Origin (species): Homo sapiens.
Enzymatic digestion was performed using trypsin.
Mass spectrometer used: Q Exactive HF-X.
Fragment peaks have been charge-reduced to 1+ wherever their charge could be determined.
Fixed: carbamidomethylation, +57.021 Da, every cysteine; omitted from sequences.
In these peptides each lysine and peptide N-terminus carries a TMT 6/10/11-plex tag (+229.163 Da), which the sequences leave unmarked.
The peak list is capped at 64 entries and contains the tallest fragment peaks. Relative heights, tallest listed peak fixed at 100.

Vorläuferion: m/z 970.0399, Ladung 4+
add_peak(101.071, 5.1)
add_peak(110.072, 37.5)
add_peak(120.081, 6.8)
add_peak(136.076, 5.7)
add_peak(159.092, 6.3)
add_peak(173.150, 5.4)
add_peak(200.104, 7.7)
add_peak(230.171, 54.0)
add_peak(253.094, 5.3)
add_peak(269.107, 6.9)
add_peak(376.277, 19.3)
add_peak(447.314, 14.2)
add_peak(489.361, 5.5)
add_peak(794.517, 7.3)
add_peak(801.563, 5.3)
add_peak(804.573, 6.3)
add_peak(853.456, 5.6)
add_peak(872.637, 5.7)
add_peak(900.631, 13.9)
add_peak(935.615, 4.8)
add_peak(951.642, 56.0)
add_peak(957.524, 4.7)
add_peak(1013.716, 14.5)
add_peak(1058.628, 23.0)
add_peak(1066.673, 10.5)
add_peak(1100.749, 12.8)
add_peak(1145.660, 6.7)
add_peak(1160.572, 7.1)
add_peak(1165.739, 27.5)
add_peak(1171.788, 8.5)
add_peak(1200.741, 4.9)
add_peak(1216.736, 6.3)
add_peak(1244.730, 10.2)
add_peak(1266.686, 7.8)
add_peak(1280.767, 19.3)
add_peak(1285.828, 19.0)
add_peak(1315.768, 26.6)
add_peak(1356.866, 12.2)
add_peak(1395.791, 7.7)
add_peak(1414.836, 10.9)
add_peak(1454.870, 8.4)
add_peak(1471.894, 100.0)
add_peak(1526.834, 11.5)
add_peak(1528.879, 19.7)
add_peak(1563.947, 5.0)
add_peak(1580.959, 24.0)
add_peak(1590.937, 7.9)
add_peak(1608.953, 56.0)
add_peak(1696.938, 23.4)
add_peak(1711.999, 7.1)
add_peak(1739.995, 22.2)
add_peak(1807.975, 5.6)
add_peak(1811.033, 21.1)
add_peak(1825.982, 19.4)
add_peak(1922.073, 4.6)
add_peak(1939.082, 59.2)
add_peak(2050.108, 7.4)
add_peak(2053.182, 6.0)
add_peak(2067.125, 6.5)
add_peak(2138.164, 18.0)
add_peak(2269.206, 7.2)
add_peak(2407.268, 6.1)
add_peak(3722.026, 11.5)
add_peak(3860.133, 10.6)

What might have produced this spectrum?
LKTVLSANADHMAQIEGLMDDVDFKAK - firm

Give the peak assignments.
imm(Q) (101.071); imm(H) (110.072); imm(F) (120.081); int. AQ (200.104); cleaved tag (230.171); int. DH (253.094); int. HM (269.107); y1+ (376.277); y2+ (447.314); b3+ (801.563); y3+ (804.573); a4+ (872.637); b4+ (900.631); y4+ (951.642); b5+ (1013.716); y5+ (1066.673); b6+ (1100.749); y6+ (1165.739); b7+ (1171.788); y7+ (1280.767); b8+ (1285.828); b9+ (1356.866); y8+ (1395.791); b10-NH3+ (1454.870); b10+ (1471.894); y9+ (1526.834); a11+ (1580.959); b11-H2O+ (1590.937); b11+ (1608.953); y11+ (1696.938); a12+ (1711.999); b12+ (1739.995); y12-H2O+ (1807.975); b13+ (1811.033); y12+ (1825.982); b14-NH3+ (1922.073); b14+ (1939.082); y14-NH3+ (2050.108); y14+ (2067.125); y15+ (2138.164); y16+ (2269.206)

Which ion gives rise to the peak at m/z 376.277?
The peak at m/z 376.277 belongs to y1+, i.e. the last residue (K), charge 1+.

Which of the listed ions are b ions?
b3, b4, b5, b6, b7, b8, b9, b10, b11, b12, b13 and b14.

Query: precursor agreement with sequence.
The error is +0.1 ppm relative to the theoretical m/z of 970.0398.